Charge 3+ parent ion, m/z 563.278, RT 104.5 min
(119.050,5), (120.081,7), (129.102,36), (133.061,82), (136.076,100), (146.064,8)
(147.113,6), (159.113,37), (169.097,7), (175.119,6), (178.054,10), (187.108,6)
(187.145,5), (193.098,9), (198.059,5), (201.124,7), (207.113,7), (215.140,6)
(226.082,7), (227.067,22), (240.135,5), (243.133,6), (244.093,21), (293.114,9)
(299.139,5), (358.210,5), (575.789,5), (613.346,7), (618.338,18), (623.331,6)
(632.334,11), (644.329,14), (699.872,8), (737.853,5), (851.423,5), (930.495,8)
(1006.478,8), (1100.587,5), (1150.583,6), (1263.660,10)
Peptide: KQTSKDLELGYYEN [0.90]
Modifications: none | Chemical formula: C74H114N18O27 | Theoretical neutral mass: 1686.8101 Da | Share of listed intensity explained: 52% | Bonds covered: 5 of 13 | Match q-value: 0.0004 | Source protein: Probable malate:quinone oxidoreductase 2 (mqo2, P65424) | Residues: 485-498 | Organism: Staphylococcus aureus | Measured neutral mass: 1686.812 Da | Order not fixed by the main ion series: K1-T3, S4-E8, L9-G10, Y12-E13
Fragment assignments: 133.061 [y1] | 358.210 [b3] | 930.495 [b8] | 1100.587 [b10] | 1263.660 [b11] | 632.334 [b11 2+] | 244.093 [y2-H2O] | 240.135 [b2-NH3] | 120.081 [b2-H2O 2+] | 623.331 [b11-H2O 2+] | 215.140 [int LE-CO] | 243.133 [int LE] | 293.114 [int YE] | 136.076 [Imm-Y]

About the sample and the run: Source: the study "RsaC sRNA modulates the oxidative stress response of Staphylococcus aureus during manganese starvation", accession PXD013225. This sample is of Staphylococcus aureus origin. Experimental condition: material: cytoplasmic proteins; method: label-free nanoLC-MS/MS. Protein cleavage by trypsin.